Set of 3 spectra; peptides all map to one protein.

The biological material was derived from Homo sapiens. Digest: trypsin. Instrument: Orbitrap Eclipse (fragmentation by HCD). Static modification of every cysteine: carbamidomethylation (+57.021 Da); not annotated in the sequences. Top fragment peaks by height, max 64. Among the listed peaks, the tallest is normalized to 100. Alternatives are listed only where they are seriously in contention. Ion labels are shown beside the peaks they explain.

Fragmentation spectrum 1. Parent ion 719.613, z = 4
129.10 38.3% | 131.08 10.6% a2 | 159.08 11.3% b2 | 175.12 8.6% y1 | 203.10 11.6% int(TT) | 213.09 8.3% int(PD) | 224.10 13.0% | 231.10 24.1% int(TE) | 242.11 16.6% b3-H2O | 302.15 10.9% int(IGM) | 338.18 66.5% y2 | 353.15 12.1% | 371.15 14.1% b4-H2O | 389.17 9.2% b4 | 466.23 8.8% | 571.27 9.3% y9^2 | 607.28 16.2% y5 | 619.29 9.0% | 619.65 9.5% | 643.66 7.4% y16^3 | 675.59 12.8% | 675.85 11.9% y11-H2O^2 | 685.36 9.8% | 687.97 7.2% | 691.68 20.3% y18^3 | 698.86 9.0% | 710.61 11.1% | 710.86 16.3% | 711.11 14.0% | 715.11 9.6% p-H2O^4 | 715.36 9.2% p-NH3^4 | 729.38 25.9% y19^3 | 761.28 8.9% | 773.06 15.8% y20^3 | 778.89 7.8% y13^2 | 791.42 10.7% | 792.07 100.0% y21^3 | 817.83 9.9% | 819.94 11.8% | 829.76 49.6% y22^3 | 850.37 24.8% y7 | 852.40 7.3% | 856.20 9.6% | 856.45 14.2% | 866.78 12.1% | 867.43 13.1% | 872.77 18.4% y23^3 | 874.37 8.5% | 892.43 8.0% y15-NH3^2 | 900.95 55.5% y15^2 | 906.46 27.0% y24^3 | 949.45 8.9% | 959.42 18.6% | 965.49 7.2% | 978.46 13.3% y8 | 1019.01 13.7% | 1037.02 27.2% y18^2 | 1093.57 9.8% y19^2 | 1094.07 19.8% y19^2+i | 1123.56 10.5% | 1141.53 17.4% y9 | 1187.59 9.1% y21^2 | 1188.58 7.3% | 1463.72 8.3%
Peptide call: GTTEIGMIGSKPFSTVKYKNEGPDYR
Certainty: 0.99
Other possibilities: none close

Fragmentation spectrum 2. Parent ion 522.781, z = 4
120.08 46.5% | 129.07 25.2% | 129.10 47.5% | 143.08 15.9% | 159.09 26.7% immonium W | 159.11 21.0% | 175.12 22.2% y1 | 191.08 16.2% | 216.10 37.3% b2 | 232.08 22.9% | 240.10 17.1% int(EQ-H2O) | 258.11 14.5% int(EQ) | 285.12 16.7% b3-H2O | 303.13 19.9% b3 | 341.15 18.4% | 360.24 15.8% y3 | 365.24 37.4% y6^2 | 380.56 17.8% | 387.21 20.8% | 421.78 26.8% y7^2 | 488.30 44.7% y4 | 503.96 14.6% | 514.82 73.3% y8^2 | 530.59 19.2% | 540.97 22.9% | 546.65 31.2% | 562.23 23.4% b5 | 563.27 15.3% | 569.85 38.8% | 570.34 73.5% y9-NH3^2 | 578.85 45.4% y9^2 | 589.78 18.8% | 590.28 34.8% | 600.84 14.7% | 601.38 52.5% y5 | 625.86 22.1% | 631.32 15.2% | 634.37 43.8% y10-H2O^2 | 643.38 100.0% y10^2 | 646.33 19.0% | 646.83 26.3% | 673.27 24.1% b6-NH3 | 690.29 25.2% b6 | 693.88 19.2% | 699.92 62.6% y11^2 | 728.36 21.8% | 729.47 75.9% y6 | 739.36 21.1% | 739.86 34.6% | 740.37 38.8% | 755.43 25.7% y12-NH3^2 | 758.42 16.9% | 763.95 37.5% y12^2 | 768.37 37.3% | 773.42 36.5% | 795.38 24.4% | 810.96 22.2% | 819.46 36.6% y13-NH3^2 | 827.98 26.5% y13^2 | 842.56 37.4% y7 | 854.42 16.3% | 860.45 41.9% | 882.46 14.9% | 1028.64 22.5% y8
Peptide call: TNSMQQLEQWIKIQKGR
Certainty: 0.99
Other possibilities: none close

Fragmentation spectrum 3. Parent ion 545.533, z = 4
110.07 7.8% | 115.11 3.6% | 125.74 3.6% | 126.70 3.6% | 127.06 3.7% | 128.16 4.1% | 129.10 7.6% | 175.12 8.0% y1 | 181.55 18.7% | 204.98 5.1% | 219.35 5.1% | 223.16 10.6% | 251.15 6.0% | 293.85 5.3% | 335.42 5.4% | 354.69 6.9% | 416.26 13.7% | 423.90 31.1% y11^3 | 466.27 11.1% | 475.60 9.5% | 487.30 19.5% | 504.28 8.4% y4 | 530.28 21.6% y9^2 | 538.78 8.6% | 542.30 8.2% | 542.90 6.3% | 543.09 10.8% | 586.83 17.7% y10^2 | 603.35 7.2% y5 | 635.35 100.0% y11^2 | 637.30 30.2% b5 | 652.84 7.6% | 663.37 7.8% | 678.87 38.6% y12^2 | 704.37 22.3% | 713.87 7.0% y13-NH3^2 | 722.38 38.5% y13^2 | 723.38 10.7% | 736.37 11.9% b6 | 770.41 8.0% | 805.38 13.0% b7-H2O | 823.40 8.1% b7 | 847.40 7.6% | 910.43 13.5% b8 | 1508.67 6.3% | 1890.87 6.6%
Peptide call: TYRSEVSSPIQRGDVTIDR
Certainty: 0.99
Other possibilities: none close

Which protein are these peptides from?
Pleckstrin homology domain-containing family A member 5 (PLEKHA5, Q9HAU0).

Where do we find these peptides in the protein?
TNSMQQLEQWIKIQKGR (408-424), TYRSEVSSPIQRGDVTIDR (561-579), GTTEIGMIGSKPFSTVKYKNEGPDYR (780-805).

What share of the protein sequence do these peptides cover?
6% coverage, from 62 of 1116 residues.